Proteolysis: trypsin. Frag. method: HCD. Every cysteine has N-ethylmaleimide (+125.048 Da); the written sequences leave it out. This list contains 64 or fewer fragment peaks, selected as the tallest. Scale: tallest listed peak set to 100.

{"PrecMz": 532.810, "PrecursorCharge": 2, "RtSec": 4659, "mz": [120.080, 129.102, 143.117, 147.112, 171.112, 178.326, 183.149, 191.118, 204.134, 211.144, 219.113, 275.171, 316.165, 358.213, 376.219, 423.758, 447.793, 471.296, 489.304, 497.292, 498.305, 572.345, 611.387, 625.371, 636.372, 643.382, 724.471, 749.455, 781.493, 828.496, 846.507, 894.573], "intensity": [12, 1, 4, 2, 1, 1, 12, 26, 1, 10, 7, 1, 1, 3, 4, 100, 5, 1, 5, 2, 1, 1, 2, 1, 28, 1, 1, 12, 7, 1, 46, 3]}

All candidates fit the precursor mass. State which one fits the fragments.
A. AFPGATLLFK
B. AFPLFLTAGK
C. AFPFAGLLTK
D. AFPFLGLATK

B. Matching the b and y ions to the spectrum gives 7 for A, 12 for B, 7 for C and 8 for D.

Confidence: high
Labelled peaks: 147.112 [y1], 204.134 [y2], 275.171 [y3], 376.219 [y4], 489.304 [y5], 636.372 [y6], 749.455 [y7], 846.507 [y8], 423.758 [y8++], 497.292 [y9++], 219.113 [b2], 316.165 [b3], 129.102 [y1-H2O], 471.296 [y5-H2O], 828.496 [y8-H2O], 191.118 [a2], 183.149 [internal PL-CO], 211.144 [internal PL], 358.213 [internal FPL], 572.345 [internal PLFLT], 643.382 [internal PLFLTA], 120.080 [imm(F)]